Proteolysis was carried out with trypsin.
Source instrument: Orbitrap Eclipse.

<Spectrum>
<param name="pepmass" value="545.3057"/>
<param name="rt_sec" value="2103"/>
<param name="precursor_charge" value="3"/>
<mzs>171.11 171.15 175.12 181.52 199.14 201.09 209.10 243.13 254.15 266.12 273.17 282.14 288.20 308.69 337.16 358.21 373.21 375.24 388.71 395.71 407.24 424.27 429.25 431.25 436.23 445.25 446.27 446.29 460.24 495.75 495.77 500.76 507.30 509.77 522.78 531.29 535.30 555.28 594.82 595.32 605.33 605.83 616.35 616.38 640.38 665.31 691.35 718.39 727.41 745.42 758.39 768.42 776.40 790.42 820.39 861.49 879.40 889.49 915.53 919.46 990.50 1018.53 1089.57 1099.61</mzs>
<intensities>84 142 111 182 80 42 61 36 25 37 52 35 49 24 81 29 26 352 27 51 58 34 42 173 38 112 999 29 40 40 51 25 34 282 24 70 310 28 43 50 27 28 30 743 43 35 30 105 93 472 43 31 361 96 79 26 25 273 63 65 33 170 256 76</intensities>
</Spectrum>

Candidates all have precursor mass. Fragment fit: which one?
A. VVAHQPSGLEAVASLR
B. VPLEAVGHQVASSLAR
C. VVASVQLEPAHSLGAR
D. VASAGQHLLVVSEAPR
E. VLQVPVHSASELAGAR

Answer A: VVAHQPSGLEAVASLR. Matching b and y ions: 23 for A, 3 for B, 3 for C, 2 for D and 2 for E.

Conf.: secure
Assigned peaks:
internal VA 171.11
a2 171.15
y1 175.12
b2 199.14
internal EA 201.09
internal AH 209.10
internal LE 243.13
internal HQ 266.12
y5++ 273.17
y2 288.20
y6++ 308.69
internal AHQ 337.16
y3-NH3 358.21
y7++ 373.21
y3 375.24
b8++ 388.71
b4 407.24
y4-NH3 429.25
internal VAHQ 436.23
b9++ 445.25
y4 446.27
b10-H2O++ 500.76
a5 507.30
b10++ 509.77
b5 535.30
internal PSGLEA 555.28
b12++ 594.82
b12++ isotope 595.32
y12-H2O++ 605.33
y12-H2O++ isotope 605.83
y6 616.38
y14++ 718.39
y7-H2O 727.41
y7 745.42
b8-H2O 758.39
b8 776.40
a9 861.49
b9 889.49
y9 915.53
b10 1018.53
b11 1089.57
y11 1099.61